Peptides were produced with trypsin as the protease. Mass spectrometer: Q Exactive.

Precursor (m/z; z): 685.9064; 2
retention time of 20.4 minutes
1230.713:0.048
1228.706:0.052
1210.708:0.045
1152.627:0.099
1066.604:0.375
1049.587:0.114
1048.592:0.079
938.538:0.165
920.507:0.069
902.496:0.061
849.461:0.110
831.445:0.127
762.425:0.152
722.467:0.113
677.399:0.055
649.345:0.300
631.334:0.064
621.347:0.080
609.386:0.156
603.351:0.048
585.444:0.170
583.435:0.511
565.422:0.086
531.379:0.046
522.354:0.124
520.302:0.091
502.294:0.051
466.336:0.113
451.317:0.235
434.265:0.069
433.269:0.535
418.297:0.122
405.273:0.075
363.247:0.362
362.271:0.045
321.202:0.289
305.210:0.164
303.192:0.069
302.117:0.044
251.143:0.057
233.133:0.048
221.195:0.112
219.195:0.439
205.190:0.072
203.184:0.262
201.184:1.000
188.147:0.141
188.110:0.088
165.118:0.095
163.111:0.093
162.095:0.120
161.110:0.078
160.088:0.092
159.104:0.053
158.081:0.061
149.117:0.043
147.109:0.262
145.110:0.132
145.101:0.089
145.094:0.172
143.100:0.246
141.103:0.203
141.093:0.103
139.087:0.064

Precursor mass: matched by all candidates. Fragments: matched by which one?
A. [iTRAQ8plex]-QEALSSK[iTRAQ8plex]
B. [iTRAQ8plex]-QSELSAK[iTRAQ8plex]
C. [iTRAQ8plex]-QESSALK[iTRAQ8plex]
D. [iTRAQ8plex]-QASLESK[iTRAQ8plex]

Answer: B

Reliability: firm, 99%
Peaks accounted for: intact tag (305.210), a1 (405.273), b1 (433.269), y1 (451.317), b2-H2O (502.294), b2 (520.302), y2 (522.354), y3 (609.386), a3 (621.347), b3-H2O (631.334), b3 (649.345), p-NH3^2+ (677.399), y4 (722.467), b4 (762.425), b5-H2O (831.445), b5 (849.461), y6 (938.538)